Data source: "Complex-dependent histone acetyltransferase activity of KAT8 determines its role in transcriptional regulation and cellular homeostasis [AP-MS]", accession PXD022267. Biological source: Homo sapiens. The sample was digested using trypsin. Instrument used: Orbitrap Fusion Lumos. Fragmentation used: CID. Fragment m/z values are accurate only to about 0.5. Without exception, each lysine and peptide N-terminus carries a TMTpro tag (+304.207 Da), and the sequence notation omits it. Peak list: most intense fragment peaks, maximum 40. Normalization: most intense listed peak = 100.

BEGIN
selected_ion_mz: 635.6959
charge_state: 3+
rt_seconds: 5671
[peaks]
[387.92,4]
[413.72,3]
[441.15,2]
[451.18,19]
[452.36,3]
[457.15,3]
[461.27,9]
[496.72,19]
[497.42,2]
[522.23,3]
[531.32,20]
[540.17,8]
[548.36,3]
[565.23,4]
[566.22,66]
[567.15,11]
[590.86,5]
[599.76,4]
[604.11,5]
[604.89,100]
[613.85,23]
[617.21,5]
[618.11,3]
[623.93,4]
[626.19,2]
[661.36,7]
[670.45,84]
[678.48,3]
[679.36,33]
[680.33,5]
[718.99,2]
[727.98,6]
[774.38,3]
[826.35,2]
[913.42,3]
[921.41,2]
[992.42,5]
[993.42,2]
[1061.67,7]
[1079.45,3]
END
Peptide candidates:
1) LNNQFASFIDK (0.99)
Molecular formula: C75[13C]14H139N17[15N]4O24
Calculated mass: 1904.0653 Da
Explained intensity: 87%
Precursor neutral mass: 1904.066 Da
Specificity: one end was not made by the enzyme
Marked peaks:
y1: 451.18
y2: 566.22
y3: 679.36
y4: 826.35
y4^2+: 413.72
y5: 913.42
y5^2+: 457.15
b4: 774.38
b5: 921.41
b5^2+: 461.27
b6: 992.42
b6^2+: 496.72
b7: 1079.45
b7^2+: 540.17
b8^2+: 613.85
b9^2+: 670.45
b10^2+: 727.98
b7-18^2+: 531.32
b8-18^2+: 604.89
y1 M+1: 452.36
y2 M+1: 567.15
y3 M+1: 680.33
b6 M+1: 993.42